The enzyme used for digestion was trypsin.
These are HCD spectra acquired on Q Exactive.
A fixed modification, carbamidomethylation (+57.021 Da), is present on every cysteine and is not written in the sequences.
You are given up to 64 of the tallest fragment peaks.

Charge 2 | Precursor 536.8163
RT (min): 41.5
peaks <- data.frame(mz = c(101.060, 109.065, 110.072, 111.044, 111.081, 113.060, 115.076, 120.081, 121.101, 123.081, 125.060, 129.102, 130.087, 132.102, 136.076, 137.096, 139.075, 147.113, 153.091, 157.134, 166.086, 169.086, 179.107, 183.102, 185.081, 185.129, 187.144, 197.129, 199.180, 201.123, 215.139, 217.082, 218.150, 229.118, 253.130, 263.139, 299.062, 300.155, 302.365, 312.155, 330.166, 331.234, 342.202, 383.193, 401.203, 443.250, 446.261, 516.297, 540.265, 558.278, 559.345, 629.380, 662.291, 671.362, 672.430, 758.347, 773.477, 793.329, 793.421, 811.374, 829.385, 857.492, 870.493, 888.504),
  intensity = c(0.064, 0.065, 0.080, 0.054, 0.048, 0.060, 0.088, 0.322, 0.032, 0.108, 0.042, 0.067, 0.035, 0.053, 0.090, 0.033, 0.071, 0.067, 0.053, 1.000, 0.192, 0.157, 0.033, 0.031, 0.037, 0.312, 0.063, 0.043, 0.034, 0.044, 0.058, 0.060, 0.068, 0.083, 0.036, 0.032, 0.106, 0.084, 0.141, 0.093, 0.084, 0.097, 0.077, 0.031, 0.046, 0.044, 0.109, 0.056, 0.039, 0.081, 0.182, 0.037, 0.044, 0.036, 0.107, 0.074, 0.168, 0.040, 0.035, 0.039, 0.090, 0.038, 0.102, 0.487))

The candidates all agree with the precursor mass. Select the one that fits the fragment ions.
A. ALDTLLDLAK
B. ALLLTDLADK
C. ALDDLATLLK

A. b and y ions that find a matching peak: 11 for A, 4 for B and 5 for C.

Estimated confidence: 99%
What each peak is:
- 147.113: y_1
- 218.150: y_2
- 331.234: y_3
- 446.261: y_4
- 559.345: y_5
- 672.430: y_6
- 773.477: y_7
- 888.504: y_8
- 185.129: b_2
- 300.155: b_3
- 401.203: b_4
- 129.102: y_1-H2O
- 130.087: y_1-NH3
- 201.123: y_2-NH3
- 870.493: y_8-H2O
- 383.193: b_4-H2O
- 157.134: a_2
- 187.144: TL-CO internal
- 197.129: TL-H2O internal
- 215.139: TL internal
- 217.082: DT internal
- 229.118: LD internal
- 312.155: LDT-H2O internal
- 330.166: LDT internal
- 342.202: LLD internal
- 443.250: LDTL internal